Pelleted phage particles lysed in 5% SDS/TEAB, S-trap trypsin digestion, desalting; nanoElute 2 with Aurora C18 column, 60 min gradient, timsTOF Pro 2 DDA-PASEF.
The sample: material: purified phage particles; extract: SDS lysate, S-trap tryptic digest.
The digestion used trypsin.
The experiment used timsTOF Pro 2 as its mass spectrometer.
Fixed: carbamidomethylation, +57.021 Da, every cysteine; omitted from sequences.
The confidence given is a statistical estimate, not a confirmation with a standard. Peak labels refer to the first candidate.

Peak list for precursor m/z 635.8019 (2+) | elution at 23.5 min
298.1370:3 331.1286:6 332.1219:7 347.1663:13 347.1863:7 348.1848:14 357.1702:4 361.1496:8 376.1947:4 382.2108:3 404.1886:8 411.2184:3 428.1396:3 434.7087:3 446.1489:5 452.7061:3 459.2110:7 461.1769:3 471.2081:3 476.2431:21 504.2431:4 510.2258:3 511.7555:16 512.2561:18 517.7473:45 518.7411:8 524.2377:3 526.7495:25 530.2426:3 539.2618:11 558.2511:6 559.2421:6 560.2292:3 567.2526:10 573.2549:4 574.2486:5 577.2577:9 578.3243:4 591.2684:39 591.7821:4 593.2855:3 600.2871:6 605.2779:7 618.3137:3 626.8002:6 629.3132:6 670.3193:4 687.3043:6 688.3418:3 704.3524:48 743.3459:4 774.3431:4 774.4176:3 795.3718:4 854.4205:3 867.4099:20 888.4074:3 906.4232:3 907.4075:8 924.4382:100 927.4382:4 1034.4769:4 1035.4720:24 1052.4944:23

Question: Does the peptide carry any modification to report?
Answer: No modifications to list.

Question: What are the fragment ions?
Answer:
| m/z | ion |
|---|---|
| 348.18 | y3 +SNK |
| 476.24 | y4 +Q |
| 591.27 | y5 +D |
| 704.35 | y6 +L |
| 867.41 | y7 +Y |
| 924.44 | y8 +G |
| 1052.49 | y9 +Q |
| 526.75 | y9^2+ |
| 600.29 | y10^2+ +F |
| 347.17 | b3 +AFQ |
| 404.19 | b4 +G |
| 567.25 | b5 +Y |
| 459.21 | y4-NH3 |
| 573.25 | y5-H2O |
| 574.25 | y5-NH3 |
| 906.42 | y8-H2O |
| 907.41 | y8-NH3 |
| 1034.48 | y9-H2O |
| 1035.47 | y9-NH3 |
| 517.75 | y9-H2O^2+ |
| 376.19 | a4 |
| 626.80 | precursor-H2O^2+ |

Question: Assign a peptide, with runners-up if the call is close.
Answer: AFQGYLDQSNK
Estimated probability: 0.99

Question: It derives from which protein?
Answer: Major capsid protein (14, Q9B0A7), residues 138 to 148.